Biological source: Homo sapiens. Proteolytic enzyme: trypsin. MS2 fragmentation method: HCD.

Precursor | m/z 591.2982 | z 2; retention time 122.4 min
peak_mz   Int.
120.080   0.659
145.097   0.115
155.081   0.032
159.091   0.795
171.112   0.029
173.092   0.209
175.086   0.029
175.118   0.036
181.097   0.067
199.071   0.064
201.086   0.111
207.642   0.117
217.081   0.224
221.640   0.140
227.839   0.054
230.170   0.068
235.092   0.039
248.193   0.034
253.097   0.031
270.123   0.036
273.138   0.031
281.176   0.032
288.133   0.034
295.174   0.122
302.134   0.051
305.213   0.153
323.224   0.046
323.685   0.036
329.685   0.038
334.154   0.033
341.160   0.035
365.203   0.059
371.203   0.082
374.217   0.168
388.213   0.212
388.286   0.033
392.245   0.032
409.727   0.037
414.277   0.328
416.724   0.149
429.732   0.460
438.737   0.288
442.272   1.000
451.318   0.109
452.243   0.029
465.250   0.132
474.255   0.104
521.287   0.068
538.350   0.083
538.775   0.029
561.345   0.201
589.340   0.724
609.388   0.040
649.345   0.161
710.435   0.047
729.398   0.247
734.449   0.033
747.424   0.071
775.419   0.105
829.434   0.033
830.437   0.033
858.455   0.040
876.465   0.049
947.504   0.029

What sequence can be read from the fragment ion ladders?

The neutral mass calculated from the precursor m/z 591.2982 and charge 2+ is 1180.582 Da.

The b series is read from the N-terminus and starts from a proton (1.007):
b1 442.272: +441.265 = H with the terminal +304.21
b2 589.340: +147.068 = F
b3 775.419: +186.079 = W
b4 876.465: +101.046 = T
b5 947.504: +71.039 = A
Subtracting water and the last b ion from MH+: 216.07 = a mass that would fit D + T, or E + S

Sequence with mass gaps: (+304.21)-HFWTA(216.07 Da).

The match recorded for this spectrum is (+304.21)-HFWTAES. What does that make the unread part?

Gap 216.07 -> ES (216.075)
Calculated mass 1180.584 Da; observed 1180.582 Da.

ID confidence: good, 95%
Annotated peaks: y2 = 235.092, b1 = 442.272, b2 = 589.340, b3 = 775.419, b4 = 876.465, b4^2+ = 438.737, b5 = 947.504, b5^2+ = 474.255, b6^2+ = 538.775, y2-18 = 217.081, b4-18 = 858.455, b4-18^2+ = 429.732, b5-18^2+ = 465.250, a1 = 414.277, a2 = 561.345, a3 = 747.424, internal TA-28 = 145.097, internal TA-18 = 155.081, internal TA = 173.092, internal AE = 201.086, internal WT-18 = 270.123, internal WT = 288.133, internal TAE = 302.134, internal FW = 334.154, immonium F = 120.080, immonium W = 159.091, tag ion = 305.213